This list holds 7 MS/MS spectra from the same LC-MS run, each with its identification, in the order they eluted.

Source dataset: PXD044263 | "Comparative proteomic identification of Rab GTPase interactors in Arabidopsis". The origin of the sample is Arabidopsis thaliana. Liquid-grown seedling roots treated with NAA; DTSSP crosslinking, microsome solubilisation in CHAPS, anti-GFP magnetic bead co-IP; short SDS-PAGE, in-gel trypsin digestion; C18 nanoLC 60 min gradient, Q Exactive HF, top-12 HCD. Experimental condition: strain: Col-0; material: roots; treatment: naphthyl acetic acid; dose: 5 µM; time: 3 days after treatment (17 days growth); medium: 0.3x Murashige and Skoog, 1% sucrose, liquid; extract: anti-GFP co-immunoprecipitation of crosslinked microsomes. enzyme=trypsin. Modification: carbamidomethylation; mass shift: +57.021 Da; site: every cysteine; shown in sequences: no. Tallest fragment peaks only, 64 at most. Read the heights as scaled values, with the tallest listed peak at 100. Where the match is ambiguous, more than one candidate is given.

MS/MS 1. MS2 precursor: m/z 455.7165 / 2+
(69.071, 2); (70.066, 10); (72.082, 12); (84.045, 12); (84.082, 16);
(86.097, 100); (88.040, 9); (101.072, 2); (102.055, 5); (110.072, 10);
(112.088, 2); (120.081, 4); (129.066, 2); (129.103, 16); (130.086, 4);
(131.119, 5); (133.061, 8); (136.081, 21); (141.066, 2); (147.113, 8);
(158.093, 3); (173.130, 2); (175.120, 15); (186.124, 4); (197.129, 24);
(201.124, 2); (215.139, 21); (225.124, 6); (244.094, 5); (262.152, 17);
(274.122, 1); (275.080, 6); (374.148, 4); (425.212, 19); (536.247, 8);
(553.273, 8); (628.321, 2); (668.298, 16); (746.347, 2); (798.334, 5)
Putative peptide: ELDQYSR [confident, 99%]
Error: -0.8 ppm
Matched intensity: 60%
Bonds covered: 5 of 6
Fragment matches:
(69.071, 2) [unassigned]; (70.066, 10) [unassigned]; (72.082, 12) [unassigned]; (84.045, 12) [immonium E-H2O]; (84.082, 16) [unassigned];
(86.097, 100) [immonium L/I]; (88.040, 9) [immonium D]; (101.072, 2) [immonium Q]; (102.055, 5) [a1]; (110.072, 10) [unassigned];
(112.088, 2) [immonium R-NH3]; (120.081, 4) [unassigned]; (129.066, 2) [unassigned]; (129.103, 16) [unassigned]; (130.086, 4) [unassigned];
(131.119, 5) [unassigned]; (133.061, 8) [unassigned]; (136.081, 21) [unassigned]; (141.066, 2) [unassigned]; (147.113, 8) [unassigned];
(158.093, 3) [y1-NH3]; (173.130, 2) [unassigned]; (175.120, 15) [y1]; (186.124, 4) [unassigned]; (197.129, 24) [unassigned];
(201.124, 2) [unassigned]; (215.139, 21) [a2]; (225.124, 6) [b2-H2O]; (244.094, 5) [int DQ]; (262.152, 17) [y2];
(274.122, 1) [unassigned]; (275.080, 6) [unassigned]; (374.148, 4) [unassigned]; (425.212, 19) [y3]; (536.247, 8) [y4-NH3];
(553.273, 8) [y4]; (628.321, 2) [unassigned]; (668.298, 16) [y5]; (746.347, 2) [unassigned]; (798.334, 5) [unassigned]

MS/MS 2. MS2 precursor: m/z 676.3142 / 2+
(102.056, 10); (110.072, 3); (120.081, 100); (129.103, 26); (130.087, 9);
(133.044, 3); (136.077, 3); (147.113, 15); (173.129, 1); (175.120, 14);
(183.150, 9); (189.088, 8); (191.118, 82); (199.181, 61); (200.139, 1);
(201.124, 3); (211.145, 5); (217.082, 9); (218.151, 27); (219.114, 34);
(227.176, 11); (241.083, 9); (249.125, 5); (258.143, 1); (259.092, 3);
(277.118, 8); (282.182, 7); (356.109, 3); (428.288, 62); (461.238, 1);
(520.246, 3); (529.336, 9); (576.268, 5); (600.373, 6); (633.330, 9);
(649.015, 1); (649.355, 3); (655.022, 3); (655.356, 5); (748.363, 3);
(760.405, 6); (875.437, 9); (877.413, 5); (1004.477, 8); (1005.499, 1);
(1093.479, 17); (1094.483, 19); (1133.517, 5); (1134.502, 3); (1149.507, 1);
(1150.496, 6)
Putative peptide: AFEEDCATPIAK [confident, 99%]
Error: +0.9 ppm
Matched intensity: 70%
Bonds covered: 9 of 11
Fragment matches:
(102.056, 10) [immonium E]; (110.072, 3) [unassigned]; (120.081, 100) [immonium F]; (129.103, 26) [y1-H2O]; (130.087, 9) [y1-NH3];
(133.044, 3) [immonium C(cam)]; (136.077, 3) [unassigned]; (147.113, 15) [y1]; (173.129, 1) [unassigned]; (175.120, 14) [unassigned];
(183.150, 9) [int PI-CO]; (189.088, 8) [unassigned]; (191.118, 82) [a2]; (199.181, 61) [unassigned]; (200.139, 1) [y2-H2O];
(201.124, 3) [y2-NH3]; (211.145, 5) [int PI]; (217.082, 9) [unassigned]; (218.151, 27) [y2]; (219.114, 34) [b2];
(227.176, 11) [unassigned]; (241.083, 9) [int EE-H2O]; (249.125, 5) [int FE-CO]; (258.143, 1) [unassigned]; (259.092, 3) [int EE];
(277.118, 8) [int FE]; (282.182, 7) [int PIA]; (356.109, 3) [unassigned]; (428.288, 62) [y4]; (461.238, 1) [unassigned];
(520.246, 3) [unassigned]; (529.336, 9) [y5]; (576.268, 5) [unassigned]; (600.373, 6) [y6]; (633.330, 9) [unassigned];
(649.015, 1) [unassigned]; (649.355, 3) [unassigned]; (655.022, 3) [unassigned]; (655.356, 5) [unassigned]; (748.363, 3) [unassigned];
(760.405, 6) [y7]; (875.437, 9) [y8]; (877.413, 5) [unassigned]; (1004.477, 8) [y9]; (1005.499, 1) [unassigned];
(1093.479, 17) [unassigned]; (1094.483, 19) [unassigned]; (1133.517, 5) [y10]; (1134.502, 3) [unassigned]; (1149.507, 1) [unassigned];
(1150.496, 6) [unassigned]

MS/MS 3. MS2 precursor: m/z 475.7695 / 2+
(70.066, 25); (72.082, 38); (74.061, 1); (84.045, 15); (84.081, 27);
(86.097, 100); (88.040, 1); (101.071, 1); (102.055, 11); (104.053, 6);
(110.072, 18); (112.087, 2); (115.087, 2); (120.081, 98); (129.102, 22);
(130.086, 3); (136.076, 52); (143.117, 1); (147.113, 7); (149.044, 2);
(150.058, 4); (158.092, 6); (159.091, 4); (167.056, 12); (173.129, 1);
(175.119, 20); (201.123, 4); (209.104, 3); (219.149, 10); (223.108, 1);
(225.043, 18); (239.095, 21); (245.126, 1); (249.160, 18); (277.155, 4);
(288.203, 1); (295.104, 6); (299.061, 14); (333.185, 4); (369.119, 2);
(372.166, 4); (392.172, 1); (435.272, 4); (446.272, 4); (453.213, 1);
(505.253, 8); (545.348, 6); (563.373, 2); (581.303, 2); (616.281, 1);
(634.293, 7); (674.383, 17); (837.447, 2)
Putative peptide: LYEVLASR [confident, 99%]
Error: +1.2 ppm
Matched intensity: 45%
Bonds covered: 5 of 7
Fragment matches:
(70.066, 25) [unassigned]; (72.082, 38) [immonium V]; (74.061, 1) [unassigned]; (84.045, 15) [immonium E-H2O]; (84.081, 27) [unassigned];
(86.097, 100) [immonium L/I]; (88.040, 1) [unassigned]; (101.071, 1) [unassigned]; (102.055, 11) [immonium E]; (104.053, 6) [unassigned];
(110.072, 18) [unassigned]; (112.087, 2) [immonium R-NH3]; (115.087, 2) [unassigned]; (120.081, 98) [unassigned]; (129.102, 22) [unassigned];
(130.086, 3) [unassigned]; (136.076, 52) [immonium Y]; (143.117, 1) [unassigned]; (147.113, 7) [unassigned]; (149.044, 2) [unassigned];
(150.058, 4) [unassigned]; (158.092, 6) [y1-NH3]; (159.091, 4) [unassigned]; (167.056, 12) [unassigned]; (173.129, 1) [unassigned];
(175.119, 20) [y1]; (201.123, 4) [unassigned]; (209.104, 3) [unassigned]; (219.149, 10) [unassigned]; (223.108, 1) [unassigned];
(225.043, 18) [unassigned]; (239.095, 21) [unassigned]; (245.126, 1) [y2-NH3]; (249.160, 18) [a2]; (277.155, 4) [b2];
(288.203, 1) [unassigned]; (295.104, 6) [unassigned]; (299.061, 14) [unassigned]; (333.185, 4) [y3]; (369.119, 2) [unassigned];
(372.166, 4) [unassigned]; (392.172, 1) [unassigned]; (435.272, 4) [unassigned]; (446.272, 4) [y4]; (453.213, 1) [unassigned];
(505.253, 8) [unassigned]; (545.348, 6) [unassigned]; (563.373, 2) [unassigned]; (581.303, 2) [unassigned]; (616.281, 1) [unassigned];
(634.293, 7) [unassigned]; (674.383, 17) [y6]; (837.447, 2) [y7]

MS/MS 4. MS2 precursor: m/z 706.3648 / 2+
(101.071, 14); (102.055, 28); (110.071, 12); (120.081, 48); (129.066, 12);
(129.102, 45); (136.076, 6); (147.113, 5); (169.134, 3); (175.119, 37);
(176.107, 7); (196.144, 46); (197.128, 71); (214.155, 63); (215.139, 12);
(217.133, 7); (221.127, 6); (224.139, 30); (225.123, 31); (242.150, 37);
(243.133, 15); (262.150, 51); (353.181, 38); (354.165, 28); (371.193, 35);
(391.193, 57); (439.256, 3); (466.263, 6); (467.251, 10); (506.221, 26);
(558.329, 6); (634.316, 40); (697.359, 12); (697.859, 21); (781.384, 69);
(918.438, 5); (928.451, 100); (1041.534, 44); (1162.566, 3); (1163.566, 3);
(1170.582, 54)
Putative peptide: QLEIFFKDESR [confident, 99%]
Error: +0.5 ppm
Matched intensity: 77%
Bonds covered: 9 of 10
Fragment matches:
(101.071, 14) [a1]; (102.055, 28) [immonium E]; (110.071, 12) [unassigned]; (120.081, 48) [immonium F]; (129.066, 12) [unassigned];
(129.102, 45) [unassigned]; (136.076, 6) [unassigned]; (147.113, 5) [unassigned]; (169.134, 3) [unassigned]; (175.119, 37) [y1];
(176.107, 7) [unassigned]; (196.144, 46) [unassigned]; (197.128, 71) [unassigned]; (214.155, 63) [a2]; (215.139, 12) [int LE-CO];
(217.133, 7) [unassigned]; (221.127, 6) [unassigned]; (224.139, 30) [b2-H2O]; (225.123, 31) [b2-NH3]; (242.150, 37) [b2];
(243.133, 15) [int LE]; (262.150, 51) [y2]; (353.181, 38) [b3-H2O]; (354.165, 28) [b3-NH3]; (371.193, 35) [b3];
(391.193, 57) [y3]; (439.256, 3) [unassigned]; (466.263, 6) [b4-H2O]; (467.251, 10) [b4-NH3]; (506.221, 26) [y4];
(558.329, 6) [unassigned]; (634.316, 40) [y5]; (697.359, 12) [prec-H2O++]; (697.859, 21) [unassigned]; (781.384, 69) [y6];
(918.438, 5) [unassigned]; (928.451, 100) [y7]; (1041.534, 44) [y8]; (1162.566, 3) [unassigned]; (1163.566, 3) [unassigned];
(1170.582, 54) [y9]

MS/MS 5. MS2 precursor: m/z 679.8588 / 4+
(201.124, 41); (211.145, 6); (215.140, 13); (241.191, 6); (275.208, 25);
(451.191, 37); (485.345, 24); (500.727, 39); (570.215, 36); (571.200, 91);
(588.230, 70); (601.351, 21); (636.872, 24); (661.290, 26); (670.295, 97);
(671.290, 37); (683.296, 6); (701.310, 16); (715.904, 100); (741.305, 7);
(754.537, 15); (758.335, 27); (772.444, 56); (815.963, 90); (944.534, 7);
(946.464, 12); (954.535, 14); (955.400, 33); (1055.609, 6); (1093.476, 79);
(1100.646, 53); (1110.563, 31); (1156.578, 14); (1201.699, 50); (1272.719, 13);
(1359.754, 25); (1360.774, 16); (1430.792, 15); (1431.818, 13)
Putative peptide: QESNEIGAGSLSLASATGSSDRLPLKK [confident, 99%]
Error: +0.8 ppm
Matched intensity: 66%
Bonds covered: 14 of 26
Fragment matches:
(201.124, 41) [int SL]; (211.145, 6) [int LP]; (215.140, 13) [unassigned]; (241.191, 6) [unassigned]; (275.208, 25) [y2];
(451.191, 37) [unassigned]; (485.345, 24) [y4]; (500.727, 39) [unassigned]; (570.215, 36) [b5-H2O]; (571.200, 91) [b5-NH3];
(588.230, 70) [b5]; (601.351, 21) [y11++]; (636.872, 24) [y12++]; (661.290, 26) [unassigned]; (670.295, 97) [unassigned];
(671.290, 37) [unassigned]; (683.296, 6) [b6-H2O]; (701.310, 16) [b6]; (715.904, 100) [y14++]; (741.305, 7) [b7-NH3];
(754.537, 15) [y6]; (758.335, 27) [b7]; (772.444, 56) [y15++]; (815.963, 90) [y16++]; (944.534, 7) [y19++];
(946.464, 12) [unassigned]; (954.535, 14) [unassigned]; (955.400, 33) [b10-H2O]; (1055.609, 6) [unassigned]; (1093.476, 79) [unassigned];
(1100.646, 53) [y10]; (1110.563, 31) [unassigned]; (1156.578, 14) [unassigned]; (1201.699, 50) [y11]; (1272.719, 13) [y12];
(1359.754, 25) [y13]; (1360.774, 16) [unassigned]; (1430.792, 15) [y14]; (1431.818, 13) [unassigned]

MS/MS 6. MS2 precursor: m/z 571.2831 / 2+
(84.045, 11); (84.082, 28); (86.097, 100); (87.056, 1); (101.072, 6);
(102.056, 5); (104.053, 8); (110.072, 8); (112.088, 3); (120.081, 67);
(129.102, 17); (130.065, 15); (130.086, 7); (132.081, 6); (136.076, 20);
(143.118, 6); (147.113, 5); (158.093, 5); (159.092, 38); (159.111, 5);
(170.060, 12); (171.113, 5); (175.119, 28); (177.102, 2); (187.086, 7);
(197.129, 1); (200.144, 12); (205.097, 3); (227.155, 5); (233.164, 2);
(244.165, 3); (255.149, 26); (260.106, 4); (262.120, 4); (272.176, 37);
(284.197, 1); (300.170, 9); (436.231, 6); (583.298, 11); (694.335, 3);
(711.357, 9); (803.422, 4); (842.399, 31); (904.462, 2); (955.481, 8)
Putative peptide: WLMQFGGFR [confident, 99%]
Error: -1.9 ppm
Matched intensity: 66%
Bonds covered: 6 of 8
Fragment matches:
(84.045, 11) [immonium Q-NH3]; (84.082, 28) [unassigned]; (86.097, 100) [immonium L/I]; (87.056, 1) [unassigned]; (101.072, 6) [immonium Q];
(102.056, 5) [unassigned]; (104.053, 8) [immonium M]; (110.072, 8) [unassigned]; (112.088, 3) [immonium R-NH3]; (120.081, 67) [immonium F];
(129.102, 17) [unassigned]; (130.065, 15) [unassigned]; (130.086, 7) [unassigned]; (132.081, 6) [unassigned]; (136.076, 20) [unassigned];
(143.118, 6) [unassigned]; (147.113, 5) [unassigned]; (158.093, 5) [y1-NH3]; (159.092, 38) [immonium W]; (159.111, 5) [unassigned];
(170.060, 12) [unassigned]; (171.113, 5) [unassigned]; (175.119, 28) [y1]; (177.102, 2) [int FG-CO]; (187.086, 7) [unassigned];
(197.129, 1) [unassigned]; (200.144, 12) [unassigned]; (205.097, 3) [int FG]; (227.155, 5) [unassigned]; (233.164, 2) [unassigned];
(244.165, 3) [unassigned]; (255.149, 26) [unassigned]; (260.106, 4) [int MQ]; (262.120, 4) [int FGG]; (272.176, 37) [a2];
(284.197, 1) [unassigned]; (300.170, 9) [b2]; (436.231, 6) [y4]; (583.298, 11) [y5]; (694.335, 3) [y6-NH3];
(711.357, 9) [y6]; (803.422, 4) [unassigned]; (842.399, 31) [y7]; (904.462, 2) [unassigned]; (955.481, 8) [y8]

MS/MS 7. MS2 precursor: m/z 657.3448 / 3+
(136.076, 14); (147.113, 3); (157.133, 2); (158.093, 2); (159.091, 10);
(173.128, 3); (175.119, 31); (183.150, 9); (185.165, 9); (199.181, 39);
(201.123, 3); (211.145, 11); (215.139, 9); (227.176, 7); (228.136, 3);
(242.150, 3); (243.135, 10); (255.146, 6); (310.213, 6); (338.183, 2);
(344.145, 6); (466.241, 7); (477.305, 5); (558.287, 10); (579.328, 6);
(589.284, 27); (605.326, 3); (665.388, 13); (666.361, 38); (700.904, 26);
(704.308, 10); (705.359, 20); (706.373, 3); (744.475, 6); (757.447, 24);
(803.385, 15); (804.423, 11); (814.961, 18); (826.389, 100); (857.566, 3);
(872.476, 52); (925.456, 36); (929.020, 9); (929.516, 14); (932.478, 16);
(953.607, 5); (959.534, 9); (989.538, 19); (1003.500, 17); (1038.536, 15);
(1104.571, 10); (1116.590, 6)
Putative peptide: TKDNVFVQLVCSIQYR [confident, 99%]
Error: +1.7 ppm
Matched intensity: 43%
Bonds covered: 11 of 15
Fragment matches:
(136.076, 14) [immonium Y]; (147.113, 3) [unassigned]; (157.133, 2) [unassigned]; (158.093, 2) [y1-NH3]; (159.091, 10) [unassigned];
(173.128, 3) [int SI-CO]; (175.119, 31) [y1]; (183.150, 9) [unassigned]; (185.165, 9) [unassigned]; (199.181, 39) [unassigned];
(201.123, 3) [int SI]; (211.145, 11) [unassigned]; (215.139, 9) [unassigned]; (227.176, 7) [unassigned]; (228.136, 3) [int VQ];
(242.150, 3) [int QL]; (243.135, 10) [unassigned]; (255.146, 6) [unassigned]; (310.213, 6) [unassigned]; (338.183, 2) [y2];
(344.145, 6) [unassigned]; (466.241, 7) [y3]; (477.305, 5) [unassigned]; (558.287, 10) [b5]; (579.328, 6) [y4];
(589.284, 27) [unassigned]; (605.326, 3) [unassigned]; (665.388, 13) [unassigned]; (666.361, 38) [y5]; (700.904, 26) [unassigned];
(704.308, 10) [unassigned]; (705.359, 20) [b6]; (706.373, 3) [unassigned]; (744.475, 6) [unassigned]; (757.447, 24) [unassigned];
(803.385, 15) [unassigned]; (804.423, 11) [b7]; (814.961, 18) [unassigned]; (826.389, 100) [y6]; (857.566, 3) [unassigned];
(872.476, 52) [unassigned]; (925.456, 36) [y7]; (929.020, 9) [unassigned]; (929.516, 14) [unassigned]; (932.478, 16) [b8];
(953.607, 5) [unassigned]; (959.534, 9) [unassigned]; (989.538, 19) [unassigned]; (1003.500, 17) [unassigned]; (1038.536, 15) [y8];
(1104.571, 10) [unassigned]; (1116.590, 6) [unassigned]